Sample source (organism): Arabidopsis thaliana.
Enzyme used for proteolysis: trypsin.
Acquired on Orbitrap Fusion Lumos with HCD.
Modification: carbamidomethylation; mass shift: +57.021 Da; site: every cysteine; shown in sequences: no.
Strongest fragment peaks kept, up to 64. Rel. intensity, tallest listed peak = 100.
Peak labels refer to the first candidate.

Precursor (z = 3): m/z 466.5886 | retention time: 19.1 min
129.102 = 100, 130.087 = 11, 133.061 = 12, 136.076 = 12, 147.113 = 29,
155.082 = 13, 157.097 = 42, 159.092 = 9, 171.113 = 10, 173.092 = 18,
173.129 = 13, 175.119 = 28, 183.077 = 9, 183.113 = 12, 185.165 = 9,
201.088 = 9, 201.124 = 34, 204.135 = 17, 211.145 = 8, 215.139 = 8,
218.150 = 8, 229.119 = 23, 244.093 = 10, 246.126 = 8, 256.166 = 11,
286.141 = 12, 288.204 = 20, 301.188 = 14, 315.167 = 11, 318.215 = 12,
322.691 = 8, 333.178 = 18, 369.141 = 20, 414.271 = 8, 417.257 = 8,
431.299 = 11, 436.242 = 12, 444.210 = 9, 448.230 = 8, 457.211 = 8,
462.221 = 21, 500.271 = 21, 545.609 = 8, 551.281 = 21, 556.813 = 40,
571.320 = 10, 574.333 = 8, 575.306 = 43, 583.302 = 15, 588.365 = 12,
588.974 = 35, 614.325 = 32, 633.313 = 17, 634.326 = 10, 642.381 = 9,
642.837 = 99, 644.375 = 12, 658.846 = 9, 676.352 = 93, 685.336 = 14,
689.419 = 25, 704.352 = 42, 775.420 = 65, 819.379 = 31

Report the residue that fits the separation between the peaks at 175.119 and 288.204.
A difference of 113.085 is observed; it matches leucine or isoleucine (L/I), residue mass 113.084.

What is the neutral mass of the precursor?
1396.744 Da, obtained as 3 × (m/z − 1.00728).

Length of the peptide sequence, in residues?
A total of 13 residues.

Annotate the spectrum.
{"y12^2": 642.84, "y10^2": 556.81, "y1": 175.12, "y9^2": 500.27, "y2": 288.20, "b3": 286.14, "y8^2": 436.24, "y12-NH3^2": 634.33, "b2": 171.11, "y5": 571.32, "DLQS internal": 444.21}

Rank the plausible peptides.
LGDLQSGRPGEIR
Assignment confidence: 99%
Runners-up: -
Probable second peptide in the scan: GVVTLEEGK (2+), giving y1 147.11, b2 157.10, y2 204.14, b3 256.17, y3 333.18, y4 462.22, y5 575.31, y6 676.35, y7 775.42